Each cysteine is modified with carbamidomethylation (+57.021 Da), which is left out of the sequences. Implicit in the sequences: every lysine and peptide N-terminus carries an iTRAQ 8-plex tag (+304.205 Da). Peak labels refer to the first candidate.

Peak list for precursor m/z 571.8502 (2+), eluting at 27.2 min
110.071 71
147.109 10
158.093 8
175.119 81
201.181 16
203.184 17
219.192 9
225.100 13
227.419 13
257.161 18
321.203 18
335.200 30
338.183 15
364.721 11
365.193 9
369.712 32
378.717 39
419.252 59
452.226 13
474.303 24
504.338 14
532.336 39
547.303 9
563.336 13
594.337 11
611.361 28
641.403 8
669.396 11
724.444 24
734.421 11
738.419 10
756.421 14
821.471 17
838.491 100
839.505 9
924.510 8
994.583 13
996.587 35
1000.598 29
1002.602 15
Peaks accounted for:
| m/z | ion |
|---|---|
| 110.071 | immonium H |
| 158.093 | y1-NH3 |
| 175.119 | y1 |
| 225.100 | int(HS) |
| 257.161 | y2-NH3 |
| 338.183 | int(LHS) |
| 369.712 | b4-H2O 2+ |
| 378.717 | b4 2+ |
| 419.252 | b1 |
| 474.303 | y4 |
| 504.338 | a2 |
| 532.336 | b2 |
| 563.336 | precursor-NH3 2+ |
| 594.337 | y5-NH3 |
| 611.361 | y5 |
| 641.403 | a3 |
| 669.396 | b3 |
| 724.444 | y6 |
| 738.419 | b4-H2O |
| 756.421 | b4 |
Best candidate: NLHSIVR (probable, 95%)
Modified residues: only the fixed ones | Chemical formula: C43[13C]7H87N16[15N]O13 | Mass error: -1.4 ppm | Matched intensity: 58% | Bonds covered: 5 of 6 | Precursor neutral mass: 1141.686 Da | Order not shown by the fragments: I5-V6

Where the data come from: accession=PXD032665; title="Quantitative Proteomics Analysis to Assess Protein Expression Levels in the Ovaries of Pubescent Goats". Biological source: Capra hircus. Conditions of this sample: strain: Anhui white goat; material: ovary; itraq mix: prepubertal and pubertal ovaries. The digesting enzyme was trypsin. Which instrument? Q Exactive HF.